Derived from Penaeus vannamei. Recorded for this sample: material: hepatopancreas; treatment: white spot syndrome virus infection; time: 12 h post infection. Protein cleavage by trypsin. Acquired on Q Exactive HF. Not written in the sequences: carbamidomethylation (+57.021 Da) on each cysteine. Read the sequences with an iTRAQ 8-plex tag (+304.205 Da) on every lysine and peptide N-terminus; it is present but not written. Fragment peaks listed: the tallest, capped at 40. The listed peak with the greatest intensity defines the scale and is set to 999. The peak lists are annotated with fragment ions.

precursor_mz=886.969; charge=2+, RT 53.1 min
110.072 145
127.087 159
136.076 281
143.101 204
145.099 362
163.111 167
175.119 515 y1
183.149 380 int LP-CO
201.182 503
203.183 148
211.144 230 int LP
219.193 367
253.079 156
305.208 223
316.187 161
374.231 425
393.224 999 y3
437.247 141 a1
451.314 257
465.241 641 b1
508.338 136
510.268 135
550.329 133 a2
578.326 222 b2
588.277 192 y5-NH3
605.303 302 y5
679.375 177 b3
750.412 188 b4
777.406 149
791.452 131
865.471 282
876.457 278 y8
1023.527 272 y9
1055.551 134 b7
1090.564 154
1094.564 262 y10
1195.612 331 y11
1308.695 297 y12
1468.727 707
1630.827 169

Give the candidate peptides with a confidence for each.
#1 CLTAFGTLPDFAR 99%

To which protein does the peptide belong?
SID-1-like protein (E0A230), residues 565 to 577 (other genes whose proteins hold it: 1).

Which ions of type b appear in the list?
b1, b2, b3, b4 and b7.

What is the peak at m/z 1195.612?
The ion y11 gives the peak at m/z 1195.612; it corresponds to the last 11 residues (TAFGTLPDFAR), charge 1+.

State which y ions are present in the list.
y1, y3, y5, y8, y9, y10, y11 and y12.